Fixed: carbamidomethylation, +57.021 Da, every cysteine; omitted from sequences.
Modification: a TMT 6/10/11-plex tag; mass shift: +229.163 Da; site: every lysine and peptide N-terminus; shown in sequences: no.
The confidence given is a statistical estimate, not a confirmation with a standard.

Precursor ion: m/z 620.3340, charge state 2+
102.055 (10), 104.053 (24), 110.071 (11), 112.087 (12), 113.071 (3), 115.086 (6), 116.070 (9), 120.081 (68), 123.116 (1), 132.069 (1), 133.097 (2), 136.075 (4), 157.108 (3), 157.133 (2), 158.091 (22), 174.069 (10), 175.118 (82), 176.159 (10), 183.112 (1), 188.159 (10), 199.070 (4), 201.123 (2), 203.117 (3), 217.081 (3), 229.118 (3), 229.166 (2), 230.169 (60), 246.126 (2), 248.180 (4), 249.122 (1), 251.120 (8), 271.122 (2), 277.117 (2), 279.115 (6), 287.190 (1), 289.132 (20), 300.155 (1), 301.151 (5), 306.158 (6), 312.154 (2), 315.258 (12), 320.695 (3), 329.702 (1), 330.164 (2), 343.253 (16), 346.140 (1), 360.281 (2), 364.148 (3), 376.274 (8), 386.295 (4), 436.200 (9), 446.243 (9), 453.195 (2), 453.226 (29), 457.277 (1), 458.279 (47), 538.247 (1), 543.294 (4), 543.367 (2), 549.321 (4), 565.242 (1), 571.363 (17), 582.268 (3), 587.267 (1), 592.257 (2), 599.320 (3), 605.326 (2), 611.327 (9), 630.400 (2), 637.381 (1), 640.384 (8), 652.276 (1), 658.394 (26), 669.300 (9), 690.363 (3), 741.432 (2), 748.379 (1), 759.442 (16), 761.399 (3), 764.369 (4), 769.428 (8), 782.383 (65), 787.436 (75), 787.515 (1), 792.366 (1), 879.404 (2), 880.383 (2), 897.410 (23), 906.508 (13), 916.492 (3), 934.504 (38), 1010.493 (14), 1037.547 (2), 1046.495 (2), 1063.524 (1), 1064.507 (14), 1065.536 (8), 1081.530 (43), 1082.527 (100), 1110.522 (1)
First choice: LDLSEFMR
ID confidence: 99%
Elemental formula: C52[13C]4H91N12[15N]O16S; Calculated mass: 1238.6532 Da; Intensity explained: 71%; Bonds covered: 7 of 7; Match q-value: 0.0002
Peak identities: E immonium (102.055), M immonium (104.053), R-NH3 immonium (112.087), F immonium (120.081), y1-H2O (157.108), y1-NH3 (158.091), y1 (175.118), int(LS-H2O) (183.112), int(SE-H2O) (199.070), int(LS) (201.123), int(SE) (217.081), int(DL) (229.118), whole tag (230.169), int(EF-CO) (249.122), int(FM-CO) (251.120), int(EF) (277.117), int(FM) (279.115), y2-NH3 (289.132), y2 (306.158), int(LSE-H2O) (312.154), a1 (315.258), int(LSE) (330.164), b1 (343.253), int(SEF-H2O) (346.140), int(SEF) (364.148), y3-NH3 (436.200), y3 (453.226), b2 (458.279), a3 (543.367), y4-NH3 (565.242), b3 (571.363), y4 (582.268), parent-H2O++ (611.327), a4 (630.400), b4-H2O (640.384), y5-NH3 (652.276), b4 (658.394), y5 (669.300), a5 (759.442), y6-H2O (764.369), b5-H2O (769.428), y6 (782.383), b5 (787.436), y7-H2O (879.404), y7-NH3 (880.383), y7 (897.410), a6 (906.508), b6-H2O (916.492), b6 (934.504), a7 (1037.547), b7 (1065.536)

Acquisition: In terms of species, the sample is from Nematostella vectensis. Proteolysis was carried out with trypsin. The measurements were made on Q Exactive.